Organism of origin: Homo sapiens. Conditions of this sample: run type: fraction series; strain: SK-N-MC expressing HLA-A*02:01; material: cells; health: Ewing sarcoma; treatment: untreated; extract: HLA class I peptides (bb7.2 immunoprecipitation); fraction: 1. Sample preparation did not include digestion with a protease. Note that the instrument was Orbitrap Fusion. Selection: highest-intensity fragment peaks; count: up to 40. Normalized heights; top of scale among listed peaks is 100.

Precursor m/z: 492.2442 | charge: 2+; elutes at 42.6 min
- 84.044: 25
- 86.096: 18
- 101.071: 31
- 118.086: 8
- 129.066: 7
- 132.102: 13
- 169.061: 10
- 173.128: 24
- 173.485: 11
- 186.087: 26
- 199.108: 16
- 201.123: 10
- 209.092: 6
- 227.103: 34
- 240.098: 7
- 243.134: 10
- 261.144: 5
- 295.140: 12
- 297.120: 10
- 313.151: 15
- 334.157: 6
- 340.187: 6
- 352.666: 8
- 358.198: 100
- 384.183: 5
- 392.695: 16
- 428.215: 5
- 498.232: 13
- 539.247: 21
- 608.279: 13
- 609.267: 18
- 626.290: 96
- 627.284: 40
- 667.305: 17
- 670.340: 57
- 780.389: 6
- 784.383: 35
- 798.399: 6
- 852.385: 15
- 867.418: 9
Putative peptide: GQQPSQPEL - 99%
Modifications: none | Formula: C41H66N12O16 | Calculated monoisotopic mass: 982.4720 Da | Mass error: +1.9 ppm | From protein: E3 ubiquitin-protein ligase UBR3 (UBR3, Q6ZT12) | Species: Homo sapiens
Assigned peaks:
mz,ion
84.04,imm. E-H2O
86.10,imm. L/I
101.07,imm. Q
132.10,y1
169.06,b2-NH3
186.09,b2
199.11,internal-PE-CO
209.09,internal-PE-H2O
227.10,internal-PE
243.13,y2-H2O
261.14,y2
295.14,internal-QPS-H2O
297.12,b3-NH3
313.15,internal-QPS
340.19,y3-H2O
358.20,y3
498.23,b5
539.25,internal-PSQPE
608.28,b6-H2O
609.27,b6-NH3
626.29,b6
670.34,y6
780.39,y7-H2O
798.40,y7
852.39,b8